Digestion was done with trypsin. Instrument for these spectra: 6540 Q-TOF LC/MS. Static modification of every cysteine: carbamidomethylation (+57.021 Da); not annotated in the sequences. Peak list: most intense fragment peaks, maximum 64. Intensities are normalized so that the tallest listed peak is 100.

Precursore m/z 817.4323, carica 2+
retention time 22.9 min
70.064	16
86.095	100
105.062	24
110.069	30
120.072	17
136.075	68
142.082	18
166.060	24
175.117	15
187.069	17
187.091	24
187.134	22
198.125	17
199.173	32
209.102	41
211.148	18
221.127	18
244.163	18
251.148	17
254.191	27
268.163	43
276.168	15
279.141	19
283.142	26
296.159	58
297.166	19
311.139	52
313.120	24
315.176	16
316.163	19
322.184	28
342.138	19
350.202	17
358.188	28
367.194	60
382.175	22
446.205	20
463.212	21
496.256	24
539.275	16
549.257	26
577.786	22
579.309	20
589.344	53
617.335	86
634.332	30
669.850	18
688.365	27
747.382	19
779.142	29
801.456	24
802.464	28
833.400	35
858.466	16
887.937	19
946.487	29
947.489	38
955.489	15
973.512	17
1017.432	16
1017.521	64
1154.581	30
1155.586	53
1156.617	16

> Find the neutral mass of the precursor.
It is 1632.850 Da, since (m/z − 1.00728) × 2 gives that value.

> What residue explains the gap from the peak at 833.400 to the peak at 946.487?
The observed gap, 113.087, agrees with the residue mass of leucine or isoleucine (L/I), 113.084.

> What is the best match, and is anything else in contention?
[Gln->pyro-Glu]-QLAALHALGNISGETR
Confidence: secure, 99%

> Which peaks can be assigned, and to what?
immonium L/I = 86.095 | immonium H = 110.069 | y1 = 175.117 | a3 = 268.163 | y2 = 276.168 | b3 = 296.159 | int ALH = 322.184 | b4 = 367.194 | y5 = 549.257 | y11(2+) = 577.786 | b6 = 617.335 | y12(2+) = 634.332 | y13(2+) = 669.850 | b7 = 688.365 | b8 = 801.456 | y8 = 833.400 | b9 = 858.466 | y9 = 946.487 | b10-NH3 = 955.489 | y10 = 1017.521 | y11 = 1154.581 | b12-NH3 = 1155.586

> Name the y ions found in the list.
y1, y2, y5, y8, y9, y10, y11, y12 and y13.

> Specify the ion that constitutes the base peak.
Ion: immonium L/I. m/z: 86.095. Corresponds to the immonium ion of leucine or isoleucine.

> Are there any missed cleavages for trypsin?
None.

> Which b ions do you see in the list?
b3, b4, b6, b7, b8 and b9.